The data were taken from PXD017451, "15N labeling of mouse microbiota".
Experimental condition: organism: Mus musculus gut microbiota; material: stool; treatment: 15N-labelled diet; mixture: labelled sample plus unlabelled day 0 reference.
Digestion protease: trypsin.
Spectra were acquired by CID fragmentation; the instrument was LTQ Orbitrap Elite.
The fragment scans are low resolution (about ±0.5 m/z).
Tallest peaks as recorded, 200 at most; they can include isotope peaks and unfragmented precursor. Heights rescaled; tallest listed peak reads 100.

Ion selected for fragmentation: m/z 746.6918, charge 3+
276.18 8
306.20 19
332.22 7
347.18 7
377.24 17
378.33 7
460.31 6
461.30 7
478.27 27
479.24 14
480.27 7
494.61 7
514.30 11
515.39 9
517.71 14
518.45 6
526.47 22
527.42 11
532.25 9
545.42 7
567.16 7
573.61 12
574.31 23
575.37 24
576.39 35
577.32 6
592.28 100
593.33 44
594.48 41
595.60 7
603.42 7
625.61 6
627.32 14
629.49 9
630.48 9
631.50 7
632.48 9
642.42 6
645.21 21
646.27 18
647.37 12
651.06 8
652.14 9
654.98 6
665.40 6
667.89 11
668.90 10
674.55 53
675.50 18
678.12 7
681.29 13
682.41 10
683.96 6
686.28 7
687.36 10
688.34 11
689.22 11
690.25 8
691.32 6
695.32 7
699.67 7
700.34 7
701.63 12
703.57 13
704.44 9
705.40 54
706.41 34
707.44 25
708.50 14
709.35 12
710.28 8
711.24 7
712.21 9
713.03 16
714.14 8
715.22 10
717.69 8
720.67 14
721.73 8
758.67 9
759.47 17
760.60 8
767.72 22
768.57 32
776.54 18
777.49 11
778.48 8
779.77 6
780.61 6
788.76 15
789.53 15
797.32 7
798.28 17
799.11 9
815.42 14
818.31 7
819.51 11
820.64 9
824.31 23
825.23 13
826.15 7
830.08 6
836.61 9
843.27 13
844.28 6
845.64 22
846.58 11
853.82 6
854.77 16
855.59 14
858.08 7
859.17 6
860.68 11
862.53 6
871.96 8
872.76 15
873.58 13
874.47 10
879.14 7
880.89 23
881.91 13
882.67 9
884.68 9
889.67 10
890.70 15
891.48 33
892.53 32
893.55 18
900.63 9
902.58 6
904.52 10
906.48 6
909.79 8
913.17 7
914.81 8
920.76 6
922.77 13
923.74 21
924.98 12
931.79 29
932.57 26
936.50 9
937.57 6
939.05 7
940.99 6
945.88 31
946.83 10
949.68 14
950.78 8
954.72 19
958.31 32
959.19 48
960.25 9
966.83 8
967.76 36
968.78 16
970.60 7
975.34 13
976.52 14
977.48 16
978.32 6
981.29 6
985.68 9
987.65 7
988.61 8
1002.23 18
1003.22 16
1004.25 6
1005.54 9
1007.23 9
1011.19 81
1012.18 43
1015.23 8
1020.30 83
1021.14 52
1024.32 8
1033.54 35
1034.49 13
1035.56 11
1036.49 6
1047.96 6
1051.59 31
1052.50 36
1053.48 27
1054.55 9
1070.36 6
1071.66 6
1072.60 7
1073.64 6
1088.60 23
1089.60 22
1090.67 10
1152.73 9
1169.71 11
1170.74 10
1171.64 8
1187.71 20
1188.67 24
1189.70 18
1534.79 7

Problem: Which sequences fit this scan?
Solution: TVMEALNTDLVC[+57.0215]DAINTAMR
Posterior probability: 99%
Other candidates: none close

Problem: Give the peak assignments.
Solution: 306.20 y2, 377.24 y3, 478.27 y4, 592.28 y5, 705.40 y6, 776.54 y7, 891.48 y8, 1051.59 y9, 632.48 y11^2, 889.67 y16^2, 332.22 b3, 532.25 b5, 1088.60 b10, 1187.71 b11, 674.55 b12^2, 460.31 y4-18, 574.31 y5-18, 687.36 y6-18, 688.34 y6-17, 514.30 b5-18, 627.32 b6-18, 593.33 y5+i, 777.49 y7+i

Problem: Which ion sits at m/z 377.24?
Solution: That peak, m/z 377.24, is y3: the last 3 residues (AMR), charge 1+.

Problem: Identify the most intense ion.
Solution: What appears at m/z 592.28 is y5, namely the last 5 residues (NTAMR), charge 1+.

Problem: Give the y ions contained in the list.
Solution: y2, y3, y4, y5, y6, y7, y8, y9, y11 and y16.